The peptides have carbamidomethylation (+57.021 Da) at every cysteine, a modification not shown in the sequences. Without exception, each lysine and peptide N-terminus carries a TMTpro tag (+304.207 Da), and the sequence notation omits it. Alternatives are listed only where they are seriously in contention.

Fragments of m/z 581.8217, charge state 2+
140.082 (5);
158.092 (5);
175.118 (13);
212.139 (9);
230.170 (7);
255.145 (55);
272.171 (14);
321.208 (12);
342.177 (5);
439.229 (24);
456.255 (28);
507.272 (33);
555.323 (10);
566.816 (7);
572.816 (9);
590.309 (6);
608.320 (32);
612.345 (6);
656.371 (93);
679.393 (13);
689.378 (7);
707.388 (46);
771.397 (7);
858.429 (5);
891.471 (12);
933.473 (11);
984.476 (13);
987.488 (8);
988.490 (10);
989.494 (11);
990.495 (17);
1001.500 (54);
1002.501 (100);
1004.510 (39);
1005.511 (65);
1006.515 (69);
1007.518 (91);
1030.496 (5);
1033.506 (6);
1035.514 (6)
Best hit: SDTVPSPR, probability 99%
PTMs: only the fixed ones
Molecular formula: C43[13C]7H84N12[15N]2O17
Calculated mass: 1161.6314 Da
Error: -2.2 ppm
Explained intensity: 43%
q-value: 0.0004
Protein: Fibronectin (FN1, P02751)
Position in protein: 904-911
Residues the ladder does not order: P5-S6
Assigned peaks:
| m/z | ion |
|---|---|
| 158.092 | y1-NH3 |
| 175.118 | y1 |
| 255.145 | y2-NH3 |
| 272.171 | y2 |
| 342.177 | y3-NH3 |
| 439.229 | y4-NH3 |
| 456.255 | y4 |
| 507.272 | b2 |
| 555.323 | y5 |
| 572.816 | precursor-H2O²⁺ |
| 590.309 | b3-H2O |
| 608.320 | b3 |
| 656.371 | y6 |
| 679.393 | a4 |
| 689.378 | b4-H2O |
| 707.388 | b4 |
| 771.397 | y7 |
| 891.471 | b6 |

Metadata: The sample was sourced from Homo sapiens. The protease here was trypsin. How were the spectra acquired? On Orbitrap Exploris 480, using HCD.